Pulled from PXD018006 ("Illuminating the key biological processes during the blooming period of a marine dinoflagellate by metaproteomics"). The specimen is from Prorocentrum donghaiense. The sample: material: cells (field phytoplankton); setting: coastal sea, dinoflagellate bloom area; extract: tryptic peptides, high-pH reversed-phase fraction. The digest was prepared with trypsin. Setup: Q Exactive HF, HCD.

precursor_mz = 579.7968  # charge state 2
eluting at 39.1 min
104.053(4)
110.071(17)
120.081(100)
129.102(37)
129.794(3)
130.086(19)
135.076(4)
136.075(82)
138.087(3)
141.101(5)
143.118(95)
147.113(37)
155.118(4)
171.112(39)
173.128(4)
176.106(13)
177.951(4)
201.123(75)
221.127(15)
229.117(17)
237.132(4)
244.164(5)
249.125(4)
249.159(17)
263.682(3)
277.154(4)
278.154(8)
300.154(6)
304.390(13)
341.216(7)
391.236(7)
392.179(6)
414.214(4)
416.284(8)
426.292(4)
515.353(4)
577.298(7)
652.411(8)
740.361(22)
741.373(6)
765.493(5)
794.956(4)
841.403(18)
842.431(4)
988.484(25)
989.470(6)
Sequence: AVFTYGELMK
Match probability: 99%
PTMs: none; Theoretical neutral mass: 1157.5791 Da; Intensity explained: 65%; Bond coverage: 7 of 9; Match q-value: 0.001; Observed mass: 1157.579 Da; Stretches of unproven order: A1-V2, G6-E7
Marked peaks: 104.053 imm M, 120.081 imm F, 129.102 y1-H2O, 130.086 y1-NH3, 136.075 imm Y, 143.118 a2, 147.113 y1, 171.112 b2, 278.154 y2, 300.154 int. GEL, 391.236 y3, 577.298 y5, 740.361 y6, 841.403 y7, 988.484 y8